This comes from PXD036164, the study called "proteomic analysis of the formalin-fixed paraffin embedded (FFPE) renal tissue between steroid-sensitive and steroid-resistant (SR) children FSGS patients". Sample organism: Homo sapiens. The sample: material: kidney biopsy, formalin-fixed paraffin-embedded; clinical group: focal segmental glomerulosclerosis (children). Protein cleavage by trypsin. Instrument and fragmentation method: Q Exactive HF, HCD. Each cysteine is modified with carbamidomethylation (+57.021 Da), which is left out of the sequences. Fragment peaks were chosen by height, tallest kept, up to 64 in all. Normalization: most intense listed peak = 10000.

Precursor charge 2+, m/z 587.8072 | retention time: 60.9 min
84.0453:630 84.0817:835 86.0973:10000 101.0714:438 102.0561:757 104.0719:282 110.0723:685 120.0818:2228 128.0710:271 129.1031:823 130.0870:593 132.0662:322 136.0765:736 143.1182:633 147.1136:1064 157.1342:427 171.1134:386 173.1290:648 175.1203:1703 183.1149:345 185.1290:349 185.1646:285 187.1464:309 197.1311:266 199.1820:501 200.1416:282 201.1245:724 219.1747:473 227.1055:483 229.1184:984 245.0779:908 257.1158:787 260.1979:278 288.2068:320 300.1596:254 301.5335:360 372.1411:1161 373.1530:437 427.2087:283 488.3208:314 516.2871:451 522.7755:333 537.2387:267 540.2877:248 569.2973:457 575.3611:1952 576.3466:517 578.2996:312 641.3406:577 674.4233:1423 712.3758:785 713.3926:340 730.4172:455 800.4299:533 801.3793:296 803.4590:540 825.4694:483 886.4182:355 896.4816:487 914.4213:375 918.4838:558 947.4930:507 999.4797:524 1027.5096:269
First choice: (fo)-DIDEVSSLLR [85%]
PTMs: formylation on the N-terminus
Formula: C49H83N13O20
Monoisotopic mass: 1173.5877 Da
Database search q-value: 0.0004
Protein match: T-complex protein 1 subunit theta (CCT8, P50990)
Residues the ladder does not order: S7-L8
Explained peaks:
84.0453:630 [Imm-E-H2O] 84.0817:835 [?] 86.0973:10000 [Imm-L/I] 101.0714:438 [?] 102.0561:757 [Imm-E] 104.0719:282 [?] 110.0723:685 [?] 120.0818:2228 [?] 128.0710:271 [?] 129.1031:823 [?] 130.0870:593 [?] 132.0662:322 [?] 136.0765:736 [?] 143.1182:633 [?] 147.1136:1064 [?] 157.1342:427 [?] 171.1134:386 [?] 173.1290:648 [int(SL-CO)] 175.1203:1703 [y1] 183.1149:345 [int(SL-H2O)] 185.1290:349 [?] 185.1646:285 [?] 187.1464:309 [?] 197.1311:266 [?] 199.1820:501 [?] 200.1416:282 [?] 201.1245:724 [int(SL)] 219.1747:473 [?] 227.1055:483 [?] 229.1184:984 [a2] 245.0779:908 [int(DE)] 257.1158:787 [b2] 260.1979:278 [?] 288.2068:320 [y2] 300.1596:254 [?] 301.5335:360 [?] 372.1411:1161 [b3] 373.1530:437 [?] 427.2087:283 [?] 488.3208:314 [y4] 516.2871:451 [y9^2] 522.7755:333 [?] 537.2387:267 [?] 540.2877:248 [?] 569.2973:457 [?] 575.3611:1952 [y5] 576.3466:517 [?] 578.2996:312 [?] 641.3406:577 [?] 674.4233:1423 [y6] 712.3758:785 [?] 713.3926:340 [?] 730.4172:455 [?] 800.4299:533 [?] 801.3793:296 [?] 803.4590:540 [y7] 825.4694:483 [?] 886.4182:355 [?] 896.4816:487 [?] 914.4213:375 [?] 918.4838:558 [y8] 947.4930:507 [?] 999.4797:524 [?] 1027.5096:269 [?]